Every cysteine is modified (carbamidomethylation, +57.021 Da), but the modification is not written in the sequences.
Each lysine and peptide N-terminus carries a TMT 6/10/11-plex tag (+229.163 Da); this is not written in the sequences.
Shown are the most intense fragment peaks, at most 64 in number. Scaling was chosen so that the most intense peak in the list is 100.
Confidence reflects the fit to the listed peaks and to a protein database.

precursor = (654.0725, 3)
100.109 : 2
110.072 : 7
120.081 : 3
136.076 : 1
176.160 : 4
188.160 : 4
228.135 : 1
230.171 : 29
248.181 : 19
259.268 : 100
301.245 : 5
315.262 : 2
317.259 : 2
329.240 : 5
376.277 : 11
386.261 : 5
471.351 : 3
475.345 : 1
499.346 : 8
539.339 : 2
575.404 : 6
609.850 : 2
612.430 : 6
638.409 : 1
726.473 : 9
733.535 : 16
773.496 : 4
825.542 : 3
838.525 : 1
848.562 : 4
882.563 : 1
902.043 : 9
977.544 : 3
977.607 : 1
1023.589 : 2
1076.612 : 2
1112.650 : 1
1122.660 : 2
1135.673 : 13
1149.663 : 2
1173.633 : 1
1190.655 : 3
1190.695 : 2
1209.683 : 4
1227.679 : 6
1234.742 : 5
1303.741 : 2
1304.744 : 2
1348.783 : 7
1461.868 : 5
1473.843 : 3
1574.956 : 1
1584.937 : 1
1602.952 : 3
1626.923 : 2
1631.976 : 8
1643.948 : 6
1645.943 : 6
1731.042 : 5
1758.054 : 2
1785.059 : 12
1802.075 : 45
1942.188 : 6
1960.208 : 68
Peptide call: VGLLNVGTEDKK (99%)
Chemical formula: C79[13C]12H157N18[15N]3O25; Monoisotopic mass: 1959.1973 Da; Error: -0.8 ppm; Intensity explained: 44%; Bond coverage: 11 of 11; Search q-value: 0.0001; Protein match: Phosphate acyltransferase (plsX, P71018); Protein positions: 173-184; Taxon: Bacillus subtilis
Assignments:
230.171 intact tag
301.245 a1
329.240 b1
376.277 y1
386.261 b2
471.351 a3
499.346 b3
612.430 b4
726.473 b5
733.535 y2
825.542 b6
848.562 y3
882.563 b7
977.607 y4
1112.650 b9
1135.673 y6
1227.679 b10
1234.742 y7
1348.783 y8
1461.868 y9
1574.956 y10
1584.937 b11
1631.976 y11
1960.208 precursor

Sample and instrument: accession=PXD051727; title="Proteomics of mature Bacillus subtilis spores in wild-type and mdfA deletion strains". Organism of origin: Bacillus subtilis PY79. For digestion, trypsin was used. Instrument of acquisition: Orbitrap Fusion.